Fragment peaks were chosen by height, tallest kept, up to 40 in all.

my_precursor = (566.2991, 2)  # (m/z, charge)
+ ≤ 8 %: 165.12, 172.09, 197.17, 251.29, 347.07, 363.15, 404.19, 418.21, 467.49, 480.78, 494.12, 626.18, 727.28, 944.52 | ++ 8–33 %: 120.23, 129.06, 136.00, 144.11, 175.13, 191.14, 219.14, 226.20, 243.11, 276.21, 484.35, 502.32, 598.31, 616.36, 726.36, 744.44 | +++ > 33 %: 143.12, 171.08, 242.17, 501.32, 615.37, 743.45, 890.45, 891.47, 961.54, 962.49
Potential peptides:
1) [Acetyl]-AKM[Oxidation]QNPTKR 0.65
2) AK[Acetyl]M[Oxidation]QNPTKR 0.30
Too few site-determining ions to place the modification firmly.
Ion assignments (first sequence): 175.13 y1; 404.19 y3; 501.32 y4; 251.29 y4^2; 615.37 y5; 743.45 y6; 890.45 y7; 242.17 b2; 484.35 y4-NH3; 598.31 y5-NH3; 726.36 y6-NH3; 363.15 y6-H2O^2; 502.32 y4 isotope; 616.36 y5 isotope; 727.28 y6-NH3 isotope; 744.44 y6 isotope; 891.47 y7 isotope

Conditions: This one is from Mus musculus. Experimental condition: strain: iRin37-WT (rat insulinoma cell line); material: cells, immunoprecipitated Cx37 gel band; genotype: doxycycline-inducible wild type Cx37; time: 24 h doxycycline induction; extract: Cx37 immunoprecipitation, in-gel trypsin digest. Spectra from Orbitrap Fusion Lumos. Fragment masses are of low resolution, good to about 0.5 m/z.